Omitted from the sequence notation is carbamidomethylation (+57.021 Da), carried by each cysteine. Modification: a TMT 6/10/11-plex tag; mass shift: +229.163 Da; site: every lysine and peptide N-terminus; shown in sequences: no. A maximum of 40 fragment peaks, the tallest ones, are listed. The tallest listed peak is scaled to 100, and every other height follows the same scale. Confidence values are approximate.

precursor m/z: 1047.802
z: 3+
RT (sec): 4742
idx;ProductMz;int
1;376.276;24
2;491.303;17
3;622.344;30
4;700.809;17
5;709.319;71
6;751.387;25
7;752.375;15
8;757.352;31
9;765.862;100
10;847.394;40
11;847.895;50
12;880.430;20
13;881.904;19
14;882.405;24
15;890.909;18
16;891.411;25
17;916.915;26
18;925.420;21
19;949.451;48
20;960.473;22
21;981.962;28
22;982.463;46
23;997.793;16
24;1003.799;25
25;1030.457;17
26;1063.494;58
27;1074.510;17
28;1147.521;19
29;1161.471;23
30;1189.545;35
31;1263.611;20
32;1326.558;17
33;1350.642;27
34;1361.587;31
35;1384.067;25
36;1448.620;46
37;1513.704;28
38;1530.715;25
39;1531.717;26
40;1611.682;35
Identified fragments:
376.276 y1 +K
491.303 y2 +D
622.344 y3 +M
751.387 y4 +E
880.430 y5 +E
1161.471 y7 +NS[Phospho]
1361.587 y9 +SL
1448.620 y10 +S
1611.682 y11 +Y
960.473 b6
1074.510 b7 +N
1189.545 b8 +D
709.319 b10(2+) +NN
1530.715 b11 +I
765.862 b11(2+)
847.394 b12(2+) +Y
890.909 b13(2+) +S
949.451 y6-98
1063.494 y7-98
1263.611 y9-98
1350.642 y10-98
1384.067 y21-17(2+)
700.809 b10-17(2+)
757.352 b11-17(2+)
881.904 b13-18(2+)
925.420 b14-18(2+)
981.962 b15-18(2+)
982.463 b15-17(2+)
847.895 b12(2+) 13C
882.405 b13-18(2+) 13C
891.411 b13(2+) 13C
1531.717 b11 13C
Likeliest peptide: QHSNTYNDNNIYSSLNS[Phospho]EEMDK
Probability correct: 0.80
Lower-ranked matches: HQSNTYNDNNIYSSLNS[Phospho]EEMDK - 0.20
These differ by one swap of neighbours.

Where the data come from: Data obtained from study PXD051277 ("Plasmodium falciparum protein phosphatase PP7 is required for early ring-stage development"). Biological source: Plasmodium falciparum 3D7. The sample: strain: 3D7 DiCre PP7-HA:loxP; material: schizonts (saponin-lysed parasite pellet); medium: RPMI 1640 with Albumax II in human erythrocytes; extract: SMOAC phosphopeptide enrichment, basic reversed-phase fractionation; tmt channels: vehicle (DMSO) vs rapamycin-induced PP7 disruption, 5 each; fraction: fraction 4. Peptides were produced with trypsin as the protease. Note that the data were acquired on Orbitrap Eclipse with CID fragmentation.